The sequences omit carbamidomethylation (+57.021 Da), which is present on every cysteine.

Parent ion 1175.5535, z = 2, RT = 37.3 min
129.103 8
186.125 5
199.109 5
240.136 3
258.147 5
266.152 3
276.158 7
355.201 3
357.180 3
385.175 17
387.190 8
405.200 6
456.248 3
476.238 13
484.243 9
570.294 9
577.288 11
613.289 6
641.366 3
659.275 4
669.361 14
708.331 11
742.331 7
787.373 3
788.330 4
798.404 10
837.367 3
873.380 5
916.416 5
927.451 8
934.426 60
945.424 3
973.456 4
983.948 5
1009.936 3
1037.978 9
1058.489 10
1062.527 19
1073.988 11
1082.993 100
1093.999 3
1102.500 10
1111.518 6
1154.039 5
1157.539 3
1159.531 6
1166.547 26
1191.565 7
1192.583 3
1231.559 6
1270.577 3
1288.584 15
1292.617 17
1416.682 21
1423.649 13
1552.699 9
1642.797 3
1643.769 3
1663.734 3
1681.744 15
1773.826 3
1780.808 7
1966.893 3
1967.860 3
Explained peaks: 129.103 y1-18; 186.125 b2; 199.109 int(PT); 258.147 y2-18; 266.152 b3-17; 276.158 y2; 355.201 int(EKP); 385.175 int(PTGE); 387.190 y3-18; 405.200 y3; 456.248 int(TEKP); 476.238 y4; 484.243 int(EKPE); 570.294 b6; 577.288 y5; 613.289 int(PTGEVE); 641.366 a7; 659.275 int(PEMTAE); 669.361 b7; 708.331 y6; 798.404 b8; 837.367 y7; 916.416 y8-18; 927.451 b9; 934.426 y8; 973.456 b18^2; 983.948 y17^2; 1037.978 b19^2; 1058.489 b10; 1062.527 y9; 1073.988 y19-18^2; 1082.993 y19^2; 1093.999 b20-17^2; 1102.500 b20^2; 1159.531 b11; 1166.547 precursor-18^2; 1191.565 y10; 1270.577 b12-18; 1288.584 b12; 1292.617 y11; 1416.682 b13; 1423.649 y12; 1552.699 y13; 1663.734 y14-18; 1681.744 y14; 1773.826 b16; 1780.808 y15; 1966.893 y17
Best candidate: GKPTGEVEEMTEKPEMTAEEK - near certain, 99%
Mods: none; Formula: C97H160N24O39S2; Theoretical neutral mass: 2349.0716 Da; Backbone bonds with an ion: 17 of 20; Measured neutral mass: 2349.092 Da; Residues the ladder does not order: G1-K2, P3-T4, G5-E6

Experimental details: Organism of origin: Homo sapiens. For digestion, trypsin was used. Acquired with HCD fragmentation.